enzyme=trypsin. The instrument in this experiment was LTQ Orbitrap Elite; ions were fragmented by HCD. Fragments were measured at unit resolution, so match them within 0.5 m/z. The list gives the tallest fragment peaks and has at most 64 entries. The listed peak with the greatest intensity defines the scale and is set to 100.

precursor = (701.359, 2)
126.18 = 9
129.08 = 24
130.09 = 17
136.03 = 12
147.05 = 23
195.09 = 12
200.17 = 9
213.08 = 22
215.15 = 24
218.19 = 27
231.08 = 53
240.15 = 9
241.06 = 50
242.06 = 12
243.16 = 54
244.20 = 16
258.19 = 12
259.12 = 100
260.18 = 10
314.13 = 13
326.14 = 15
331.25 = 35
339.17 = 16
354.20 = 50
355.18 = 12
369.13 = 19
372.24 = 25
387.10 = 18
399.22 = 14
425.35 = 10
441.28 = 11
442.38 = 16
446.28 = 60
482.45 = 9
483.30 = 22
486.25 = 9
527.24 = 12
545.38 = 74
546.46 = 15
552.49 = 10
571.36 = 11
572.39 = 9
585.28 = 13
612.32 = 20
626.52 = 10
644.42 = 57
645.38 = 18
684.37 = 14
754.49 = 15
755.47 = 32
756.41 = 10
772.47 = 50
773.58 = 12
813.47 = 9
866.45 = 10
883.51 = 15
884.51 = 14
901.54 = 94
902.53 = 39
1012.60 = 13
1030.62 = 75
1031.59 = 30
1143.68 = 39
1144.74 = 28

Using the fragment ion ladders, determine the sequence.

Precursor m/z = 701.359, charge = 2+, neutral mass = 1400.703 Da.

Reading from the C-terminal end, the y series starts at water plus a proton (19.018):
y1 147.05: +128.03 = K/Q
y2 218.19: +71.14 = A
y3 331.25: +113.06 = L/I
y4 446.28: +115.03 = D
y5 545.38: +99.10 = V
y6 644.42: +99.04 = V
y7 772.47: +128.05 = K/Q
y8 901.54: +129.07 = E
y9 1030.62: +129.08 = E
y10 1143.68: +113.06 = L/I
Going from the last y ion to the whole peptide (MH+): 258.03 = maybe E + E

b series, read from the N-terminus, starting from a proton (1.007):
b2 259.12: +258.11 = maybe E + E
b3 372.24: +113.12 = L/I

Sequence with mass gaps: (258.11 Da)LEE(K/Q)VVDLA(K/Q). L stands for leucine or isoleucine, which have the same mass.

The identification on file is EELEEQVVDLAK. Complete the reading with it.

258.11: EE, 258.085 by calculation
Whole peptide: calculated 1400.703 Da, measured 1400.703.

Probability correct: 0.99
Labelled peaks: y1-H2O+ (129.08); y1+ (147.05); y2-H2O+ (200.17); y2+ (218.19); a2+ (231.08); b2-H2O+ (241.06); b2+ (259.12); y3+ (331.25); b3-H2O+ (354.20); b3-H2O+ isotope (355.18); b3+ (372.24); y4+ (446.28); b4-H2O+ (483.30); y5+ (545.38); y5+ isotope (546.46); b5-H2O+ (612.32); y6+ (644.42); y6+ isotope (645.38); y7-H2O+ (754.49); y7-NH3+ (755.47); y7-NH3+ isotope (756.41); y7+ (772.47); y7+ isotope (773.58); y8-H2O+ (883.51); y8+ (901.54); y8+ isotope (902.53); y9-H2O+ (1012.60); y9+ (1030.62); y9+ isotope (1031.59); y10+ (1143.68); y10+ isotope (1144.74)